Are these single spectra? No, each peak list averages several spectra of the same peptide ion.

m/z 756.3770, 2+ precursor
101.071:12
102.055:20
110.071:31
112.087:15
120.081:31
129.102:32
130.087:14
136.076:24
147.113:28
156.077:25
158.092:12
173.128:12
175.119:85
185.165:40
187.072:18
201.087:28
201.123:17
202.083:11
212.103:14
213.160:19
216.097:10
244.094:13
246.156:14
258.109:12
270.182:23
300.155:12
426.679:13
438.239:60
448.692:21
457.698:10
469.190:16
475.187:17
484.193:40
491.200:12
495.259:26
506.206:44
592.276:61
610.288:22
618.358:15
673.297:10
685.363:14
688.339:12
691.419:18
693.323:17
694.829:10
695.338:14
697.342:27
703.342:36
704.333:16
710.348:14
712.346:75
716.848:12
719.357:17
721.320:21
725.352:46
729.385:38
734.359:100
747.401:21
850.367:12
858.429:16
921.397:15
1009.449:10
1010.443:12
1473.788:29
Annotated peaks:
175.119	y(1)
246.156	y(2)
618.358	y(6)
747.401	y(7)
457.698	y(8)++
213.160	b(2)
270.182	b(3)
158.092	y(1)-NH3
729.385	y(7)-H2O
506.206	y(9)-NH3++
185.165	a(2)
102.055	immonium E
112.087	immonium R-NH3
Assignment: VIGITNEEAISTAR with a potassium ion in place of a proton (+37.956 Da); the site is not settled (confidence 99%)
Protein match: Cysteine synthase A (cysK, P0ABK5) | Organism: Escherichia coli

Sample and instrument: The sample derives from Escherichia coli. Fragmentation method: HCD.